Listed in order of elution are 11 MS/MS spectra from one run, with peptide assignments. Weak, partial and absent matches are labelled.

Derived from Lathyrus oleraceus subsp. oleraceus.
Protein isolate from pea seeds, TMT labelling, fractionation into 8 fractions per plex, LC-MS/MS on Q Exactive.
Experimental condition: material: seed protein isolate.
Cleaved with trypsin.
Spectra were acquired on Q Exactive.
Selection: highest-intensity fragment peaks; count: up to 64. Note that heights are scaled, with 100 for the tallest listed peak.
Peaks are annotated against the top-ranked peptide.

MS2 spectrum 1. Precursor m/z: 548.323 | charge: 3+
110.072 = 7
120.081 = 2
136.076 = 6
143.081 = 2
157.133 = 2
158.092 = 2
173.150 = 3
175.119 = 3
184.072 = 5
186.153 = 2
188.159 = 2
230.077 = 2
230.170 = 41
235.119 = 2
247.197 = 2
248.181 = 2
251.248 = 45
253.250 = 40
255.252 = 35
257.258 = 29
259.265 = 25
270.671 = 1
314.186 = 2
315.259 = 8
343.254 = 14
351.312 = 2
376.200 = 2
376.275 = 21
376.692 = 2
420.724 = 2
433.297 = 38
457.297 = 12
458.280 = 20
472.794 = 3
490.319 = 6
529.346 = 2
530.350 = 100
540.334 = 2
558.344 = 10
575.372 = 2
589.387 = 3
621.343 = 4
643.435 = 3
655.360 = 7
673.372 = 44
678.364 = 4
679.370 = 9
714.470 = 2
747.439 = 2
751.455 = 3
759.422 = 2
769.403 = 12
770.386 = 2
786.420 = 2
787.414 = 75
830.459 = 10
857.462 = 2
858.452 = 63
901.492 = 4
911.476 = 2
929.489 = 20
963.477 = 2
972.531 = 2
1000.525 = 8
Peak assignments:
530.350 → y3
787.414 → b5
858.452 → b6
673.372 → b4
230.170 → cleaved tag
433.297 → y2
376.275 → y1
929.489 → b7
343.254 → b1
457.297 → b2
769.403 → b5-H2O
558.344 → b3
830.459 → a6
1000.525 → b8
315.259 → a1
655.360 → b4-H2O
901.492 → a7
643.435 → y4
972.531 → a8
230.077 → int. N(deam)N
540.334 → b3-H2O
714.470 → y5
770.386 → b5-NH3
759.422 → a5
911.476 → b7-H2O
143.081 → int. AA
Peptide candidates:
* (tmt)-LNTN(deam)NAAALPGK(tmt) | firm, 99%
Theoretical neutral mass: 1641.9456 Da

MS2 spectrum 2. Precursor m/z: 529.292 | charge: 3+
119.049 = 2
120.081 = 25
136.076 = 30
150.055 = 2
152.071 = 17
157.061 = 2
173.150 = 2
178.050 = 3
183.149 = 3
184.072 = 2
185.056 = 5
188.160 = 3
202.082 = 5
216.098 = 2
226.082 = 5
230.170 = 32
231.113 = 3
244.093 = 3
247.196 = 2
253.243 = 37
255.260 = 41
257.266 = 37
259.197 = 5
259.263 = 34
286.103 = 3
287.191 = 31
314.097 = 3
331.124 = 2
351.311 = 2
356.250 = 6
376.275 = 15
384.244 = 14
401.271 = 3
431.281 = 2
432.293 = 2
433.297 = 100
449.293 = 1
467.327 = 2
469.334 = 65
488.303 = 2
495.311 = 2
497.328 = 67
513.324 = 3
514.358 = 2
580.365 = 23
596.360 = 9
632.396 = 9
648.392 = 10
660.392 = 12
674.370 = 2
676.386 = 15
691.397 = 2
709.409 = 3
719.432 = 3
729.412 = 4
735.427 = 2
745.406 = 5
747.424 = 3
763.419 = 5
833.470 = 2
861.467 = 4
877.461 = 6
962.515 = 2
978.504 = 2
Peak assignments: none
Peptide candidates: no peptide assigned

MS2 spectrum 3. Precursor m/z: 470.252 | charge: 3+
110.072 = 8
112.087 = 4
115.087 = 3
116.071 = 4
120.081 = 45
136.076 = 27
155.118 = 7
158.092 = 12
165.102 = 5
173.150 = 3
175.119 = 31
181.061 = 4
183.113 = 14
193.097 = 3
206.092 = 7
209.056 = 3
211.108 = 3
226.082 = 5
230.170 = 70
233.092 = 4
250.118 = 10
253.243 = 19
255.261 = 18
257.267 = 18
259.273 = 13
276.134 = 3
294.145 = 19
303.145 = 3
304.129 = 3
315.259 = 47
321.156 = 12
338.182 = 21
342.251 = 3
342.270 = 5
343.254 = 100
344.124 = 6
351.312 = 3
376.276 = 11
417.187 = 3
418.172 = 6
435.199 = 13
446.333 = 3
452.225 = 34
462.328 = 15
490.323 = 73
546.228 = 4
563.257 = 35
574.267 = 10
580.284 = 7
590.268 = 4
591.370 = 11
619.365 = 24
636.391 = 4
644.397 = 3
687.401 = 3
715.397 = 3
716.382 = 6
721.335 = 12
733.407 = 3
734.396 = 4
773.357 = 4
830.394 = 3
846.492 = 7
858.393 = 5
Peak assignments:
343.254 → b1
490.323 → b2
230.170 → cleaved tag
315.259 → a1
120.081 → Imm-F
563.257 → y4
175.119 → y1
136.076 → Imm-Y
619.365 → b3
338.182 → y2
462.328 → a2
435.199 → y3
158.092 → y1-NH3
321.156 → y2-NH3
591.370 → a3
846.492 → b5
716.382 → b4-NH3
418.172 → y3-NH3
226.082 → int. QN(-nh3)
773.357 → y6-NH3
112.087 → Imm-R-NH3
546.228 → y4-NH3
715.397 → b4-H2O
733.407 → b4
417.187 → y3-H2O
Peptide candidates:
* (tmt)-IFENLQN(-nh3)YR | tentative, 60%
* (tmt)-IFENLQ(-nh3)NYR | speculative, 5%
* (tmt)-LFENLQ(-nh3)NYR | speculative, 5%

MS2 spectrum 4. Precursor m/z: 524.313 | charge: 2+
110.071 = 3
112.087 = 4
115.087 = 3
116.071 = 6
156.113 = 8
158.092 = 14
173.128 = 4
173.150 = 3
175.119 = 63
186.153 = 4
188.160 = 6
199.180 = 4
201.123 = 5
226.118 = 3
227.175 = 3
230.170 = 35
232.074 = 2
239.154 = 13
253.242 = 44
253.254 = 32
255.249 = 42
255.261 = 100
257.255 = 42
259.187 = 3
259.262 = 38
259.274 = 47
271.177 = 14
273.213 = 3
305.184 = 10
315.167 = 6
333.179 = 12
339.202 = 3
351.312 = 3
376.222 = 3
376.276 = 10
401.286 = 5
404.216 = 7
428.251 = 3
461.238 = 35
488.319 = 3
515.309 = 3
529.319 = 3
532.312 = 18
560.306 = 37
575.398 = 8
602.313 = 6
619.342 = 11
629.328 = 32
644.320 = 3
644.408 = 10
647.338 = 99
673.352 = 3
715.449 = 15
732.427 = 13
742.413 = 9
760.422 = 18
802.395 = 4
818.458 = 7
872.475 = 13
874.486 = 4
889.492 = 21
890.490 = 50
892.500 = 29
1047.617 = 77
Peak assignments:
647.338 → b5
1047.617 → precursor
175.119 → y1
560.306 → b4
230.170 → cleaved tag
461.238 → b3
629.328 → b5-H2O
532.312 → a4
760.422 → b6
715.449 → y7
271.177 → y2-NH3
158.092 → y1-NH3
732.427 → a6
333.179 → b1
619.342 → a5
305.184 → a1
644.408 → y6
742.413 → b6-H2O
404.216 → b2
315.167 → int. AGVS
401.286 → y3
112.087 → Imm-R-NH3
515.309 → precursor-H2O^2
488.319 → y4
376.222 → a2
Peptide candidates:
* [+229.1629]-CAGVSLIR | good, 90%

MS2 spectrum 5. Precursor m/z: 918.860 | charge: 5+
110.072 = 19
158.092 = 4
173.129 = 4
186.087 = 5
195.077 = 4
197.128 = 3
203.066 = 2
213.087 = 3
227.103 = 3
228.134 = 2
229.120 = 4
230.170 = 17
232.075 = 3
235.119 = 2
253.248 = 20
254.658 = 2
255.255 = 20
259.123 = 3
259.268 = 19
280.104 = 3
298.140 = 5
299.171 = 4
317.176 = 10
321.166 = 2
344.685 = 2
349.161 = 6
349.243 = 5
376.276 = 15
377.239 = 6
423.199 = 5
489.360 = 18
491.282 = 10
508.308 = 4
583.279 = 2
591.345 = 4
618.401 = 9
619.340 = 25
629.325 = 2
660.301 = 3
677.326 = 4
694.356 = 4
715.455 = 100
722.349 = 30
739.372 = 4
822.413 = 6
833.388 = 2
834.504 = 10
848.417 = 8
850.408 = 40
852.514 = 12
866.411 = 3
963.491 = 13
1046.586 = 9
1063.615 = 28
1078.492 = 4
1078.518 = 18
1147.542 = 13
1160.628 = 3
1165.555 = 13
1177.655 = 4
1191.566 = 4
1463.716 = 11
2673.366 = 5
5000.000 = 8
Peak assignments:
715.455 → y4
850.408 → b5
722.349 → b4
1063.615 → y7
619.340 → b3
110.072 → Imm-H
489.360 → y2
1078.518 → b7
230.170 → cleaved tag
376.276 → y1
963.491 → b6
1165.555 → b8
1147.542 → b8-H2O
852.514 → y5
1463.716 → b11
491.282 → b2
834.504 → y5-H2O
618.401 → y3
1046.586 → y7-NH3
822.413 → a5
377.239 → b1
349.161 → int. PNH
2673.366 → y21
186.087 → int. NA
349.243 → a1
591.345 → a3
694.356 → a4
299.171 → int. INA
1177.655 → y8
158.092 → int. NA-CO
229.120 → int. LD
1160.628 → y8-NH3
213.087 → int. PD
232.075 → int. QC
227.103 → int. EP
833.388 → b5-NH3
235.119 → int. HP
228.134 → int. IN
203.066 → int. DS
Peptide candidates:
* [+229.1629]-FNQCQLDSINALEPDHRVESEAGLTETWNPNHPELK[+229.1629] | good, 90%

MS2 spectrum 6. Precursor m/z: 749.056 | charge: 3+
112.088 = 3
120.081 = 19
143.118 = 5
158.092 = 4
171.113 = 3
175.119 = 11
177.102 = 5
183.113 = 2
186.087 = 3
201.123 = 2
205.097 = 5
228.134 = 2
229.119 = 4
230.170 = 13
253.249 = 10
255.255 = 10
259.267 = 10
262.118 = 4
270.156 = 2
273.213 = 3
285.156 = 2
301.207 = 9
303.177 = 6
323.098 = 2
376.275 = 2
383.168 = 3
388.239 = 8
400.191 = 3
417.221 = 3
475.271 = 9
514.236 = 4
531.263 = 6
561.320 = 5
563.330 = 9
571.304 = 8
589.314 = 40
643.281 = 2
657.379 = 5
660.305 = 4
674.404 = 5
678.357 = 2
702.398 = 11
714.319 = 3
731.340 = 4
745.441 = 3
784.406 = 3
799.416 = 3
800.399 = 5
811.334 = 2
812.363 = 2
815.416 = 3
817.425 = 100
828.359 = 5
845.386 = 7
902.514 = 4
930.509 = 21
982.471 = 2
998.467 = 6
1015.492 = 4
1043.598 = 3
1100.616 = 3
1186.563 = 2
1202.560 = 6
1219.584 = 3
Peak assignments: none
Peptide candidates: unidentified

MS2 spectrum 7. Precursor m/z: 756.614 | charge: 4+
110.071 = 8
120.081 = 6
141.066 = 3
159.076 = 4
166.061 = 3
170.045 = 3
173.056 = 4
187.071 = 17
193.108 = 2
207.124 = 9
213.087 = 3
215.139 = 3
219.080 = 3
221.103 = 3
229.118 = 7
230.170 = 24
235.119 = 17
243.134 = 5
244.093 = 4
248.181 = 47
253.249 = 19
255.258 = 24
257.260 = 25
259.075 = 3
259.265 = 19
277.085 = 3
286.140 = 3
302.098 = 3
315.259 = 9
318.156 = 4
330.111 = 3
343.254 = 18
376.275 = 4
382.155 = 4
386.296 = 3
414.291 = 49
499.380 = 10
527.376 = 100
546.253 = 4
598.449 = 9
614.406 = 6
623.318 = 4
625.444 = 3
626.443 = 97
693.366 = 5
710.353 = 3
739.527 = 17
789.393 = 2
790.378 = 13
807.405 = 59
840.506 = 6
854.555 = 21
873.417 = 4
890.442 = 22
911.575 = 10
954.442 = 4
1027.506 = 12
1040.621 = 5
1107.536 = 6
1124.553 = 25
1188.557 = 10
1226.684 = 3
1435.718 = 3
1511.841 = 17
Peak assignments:
527.376 → b3
626.443 → b4
414.291 → b2
230.170 → cleaved tag
854.555 → b6
343.254 → b1
739.527 → b5
187.071 → int. GE
235.119 → int. PH
1027.506 → b17^2
911.575 → b7
499.380 → a3
315.259 → a1
598.449 → a4
207.124 → int. PH-CO
110.071 → Imm-H
229.118 → int. ID
1040.621 → b8
243.134 → int. EL
382.155 → int. PHM[+15.9949]
159.076 → int. GE-CO
244.093 → int. GEG
173.056 → int. DG
1226.684 → b10
302.098 → int. DGE
386.296 → a2
215.139 → int. EL-CO
286.140 → int. IDG
Peptide candidates:
* [+229.1629]-IALVIDGEGELEMAC[+45.9877]PHM[+15.9949]PSSSSNSR as its M+2 isotope | fair, 65%
* [+229.1629]-IALVIDGEGELEM[+15.9949]AC[+45.9877]PHMPSSSSNSR as its M+2 isotope | speculative, 10%

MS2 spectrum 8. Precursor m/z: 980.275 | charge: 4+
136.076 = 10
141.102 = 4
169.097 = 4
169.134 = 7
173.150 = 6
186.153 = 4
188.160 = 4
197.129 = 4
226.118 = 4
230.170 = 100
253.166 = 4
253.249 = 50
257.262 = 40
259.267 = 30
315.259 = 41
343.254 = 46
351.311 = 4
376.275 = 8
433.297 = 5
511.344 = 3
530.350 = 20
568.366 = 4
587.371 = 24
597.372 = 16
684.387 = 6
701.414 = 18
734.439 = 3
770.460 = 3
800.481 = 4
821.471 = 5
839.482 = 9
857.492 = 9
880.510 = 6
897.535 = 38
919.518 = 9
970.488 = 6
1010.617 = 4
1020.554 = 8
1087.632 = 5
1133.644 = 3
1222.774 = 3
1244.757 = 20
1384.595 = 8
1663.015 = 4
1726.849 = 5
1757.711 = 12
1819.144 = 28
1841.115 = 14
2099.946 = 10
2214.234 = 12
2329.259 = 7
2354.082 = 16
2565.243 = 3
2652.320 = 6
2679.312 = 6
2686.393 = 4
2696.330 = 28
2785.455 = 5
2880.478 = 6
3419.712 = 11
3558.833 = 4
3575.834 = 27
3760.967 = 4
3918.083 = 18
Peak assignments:
230.170 → cleaved tag
343.254 → b1
315.259 → a1
897.535 → y7
1819.144 → y15
2696.330 → b22
3575.834 → y31
587.371 → y4
530.350 → y3
701.414 → y5
3918.083 → precursor
2099.946 → b17
136.076 → Imm-Y
839.482 → b7-H2O
857.492 → b7
376.275 → y1
1020.554 → b8
169.134 → int. PV-CO
684.387 → y5-NH3
880.510 → y7-NH3
2679.312 → b22-NH3
2785.455 → y23
1726.849 → b14
1087.632 → y18-H2O^2
433.297 → y2
2686.393 → y22
1010.617 → y8
800.481 → y6
226.118 → int. PAG
141.102 → int. PA-CO
3558.833 → y31-NH3
169.097 → int. PA
568.366 → b4
197.129 → int. PV
511.344 → b3
1222.774 → y10
1133.644 → b9
770.460 → b6
Peptide candidates:
* (tmt)-LPAGTTSYLVNQDDEEDLRLVDLVIPVNGPGK(tmt) plus a sodium ion in place of a proton (+21.982 Da), site not determined | good, 90%

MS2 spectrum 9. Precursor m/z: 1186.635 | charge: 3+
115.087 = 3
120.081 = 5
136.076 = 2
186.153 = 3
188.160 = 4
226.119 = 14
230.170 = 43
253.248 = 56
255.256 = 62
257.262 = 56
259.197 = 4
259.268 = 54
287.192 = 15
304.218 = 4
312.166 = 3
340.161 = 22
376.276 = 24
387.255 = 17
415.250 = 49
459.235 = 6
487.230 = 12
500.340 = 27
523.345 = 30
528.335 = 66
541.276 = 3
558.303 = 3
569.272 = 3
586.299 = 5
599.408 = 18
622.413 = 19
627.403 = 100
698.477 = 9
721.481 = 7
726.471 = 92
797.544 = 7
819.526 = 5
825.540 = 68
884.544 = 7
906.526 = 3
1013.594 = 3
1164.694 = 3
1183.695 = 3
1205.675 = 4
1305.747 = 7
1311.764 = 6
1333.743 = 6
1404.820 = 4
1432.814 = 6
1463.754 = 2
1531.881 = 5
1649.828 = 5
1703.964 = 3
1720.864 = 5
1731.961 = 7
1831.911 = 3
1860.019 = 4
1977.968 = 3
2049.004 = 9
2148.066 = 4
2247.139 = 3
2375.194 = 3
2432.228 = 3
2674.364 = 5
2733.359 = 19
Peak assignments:
627.403 → b4
726.471 → b5
825.540 → b6
528.335 → b3
415.250 → b2
230.170 → cleaved tag
523.345 → y2
500.340 → a3
376.276 → y1
340.161 → int. PQN
2733.359 → y22
622.413 → y3
599.408 → a4
387.255 → a2
287.192 → b1
226.119 → int. PQ
487.230 → int. PQNF
698.477 → a5
2049.004 → y16
721.481 → y4
884.544 → y5
797.544 → a6
1311.764 → b10
1720.864 → y13
1649.828 → y12
586.299 → int. PQNFV
120.081 → Imm-F
2674.364 → b23
259.197 → a1
2148.066 → y17
1183.695 → y8
2247.139 → y18
1013.594 → y6
2432.228 → b21
1164.694 → b9
1977.968 → y15
2375.194 → b20
1463.754 → y10
136.076 → Imm-Y
Peptide candidates:
* (tmt)-GQLVVVPQNFVVAEQAGEEEGLEYVVFK(tmt) plus a sodium ion in place of a proton (+21.982 Da), site not determined | good, 90%

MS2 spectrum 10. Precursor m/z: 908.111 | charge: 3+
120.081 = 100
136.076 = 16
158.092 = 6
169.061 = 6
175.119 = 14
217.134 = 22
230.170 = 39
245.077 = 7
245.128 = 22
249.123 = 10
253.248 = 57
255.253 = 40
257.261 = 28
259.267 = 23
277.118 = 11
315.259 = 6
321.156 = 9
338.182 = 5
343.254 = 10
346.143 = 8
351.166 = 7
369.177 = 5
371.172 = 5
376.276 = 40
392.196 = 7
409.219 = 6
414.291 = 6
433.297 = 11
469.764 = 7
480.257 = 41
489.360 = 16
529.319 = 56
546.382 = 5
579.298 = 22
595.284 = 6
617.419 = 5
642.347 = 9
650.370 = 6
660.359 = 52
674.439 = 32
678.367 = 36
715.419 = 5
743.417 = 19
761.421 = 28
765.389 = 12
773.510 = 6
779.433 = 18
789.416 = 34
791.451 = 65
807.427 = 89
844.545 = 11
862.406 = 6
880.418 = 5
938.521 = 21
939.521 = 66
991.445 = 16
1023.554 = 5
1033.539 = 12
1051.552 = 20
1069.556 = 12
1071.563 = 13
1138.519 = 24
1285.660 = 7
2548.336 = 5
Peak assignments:
120.081 → Imm-F
807.427 → b5
529.319 → b3
660.359 → b4
480.257 → y4
230.170 → cleaved tag
789.416 → b5-H2O
1138.519 → y10
217.134 → int. FP-CO
245.128 → int. FP
1051.552 → b7
779.433 → a5
991.445 → y9
136.076 → Imm-Y
175.119 → y1
1033.539 → b7-H2O
765.389 → y7
277.118 → int. FE
343.254 → b1
249.123 → int. FE-CO
321.156 → y2-NH3
642.347 → b4-H2O
392.196 → y3-NH3
595.284 → y5
862.406 → y8
409.219 → y3
414.291 → b2
315.259 → a1
158.092 → y1-NH3
338.182 → y2
1023.554 → a7
Peptide candidates:
* (tmt)-IADMFPFFEGTVFEN(-nh3)GIDAAYR | fair, 75%

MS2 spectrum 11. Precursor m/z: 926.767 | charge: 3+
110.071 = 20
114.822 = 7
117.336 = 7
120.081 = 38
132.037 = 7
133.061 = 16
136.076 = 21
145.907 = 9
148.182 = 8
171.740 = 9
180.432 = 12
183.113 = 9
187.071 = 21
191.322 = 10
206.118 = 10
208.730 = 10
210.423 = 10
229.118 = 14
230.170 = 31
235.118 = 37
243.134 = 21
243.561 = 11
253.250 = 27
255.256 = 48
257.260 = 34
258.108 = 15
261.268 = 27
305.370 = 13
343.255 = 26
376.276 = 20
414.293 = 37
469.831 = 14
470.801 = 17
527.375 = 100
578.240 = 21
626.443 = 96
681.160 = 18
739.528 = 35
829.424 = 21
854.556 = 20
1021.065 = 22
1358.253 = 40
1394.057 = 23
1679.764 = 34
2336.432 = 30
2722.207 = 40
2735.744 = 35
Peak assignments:
527.375 → b3
626.443 → b4
414.293 → b2
739.528 → b5
230.170 → cleaved tag
343.255 → b1
578.240 → y6
110.071 → Imm-H
854.556 → b6
133.061 → y1
Peptide candidates:
* [+229.1629]-IALVIDGEGELEM[+15.9949]AC[+45.9877]PHMPSSSSN | tentative, 50%
* [+229.1629]-IALVIDGEGELEMAC[+45.9877]PHM[+15.9949]PSSSSN | speculative, 25%
* [+229.1629]-IALVIDGEGELEMAC[+45.9877]PH[+15.9949]MPSSSSN | speculative, 5%
* [+229.1629]-IALVIDGEGELEMAC[+45.9877]P[+15.9949]HMPSSSSN | speculative, 5%
Protein: p54 protein (p54, O49927)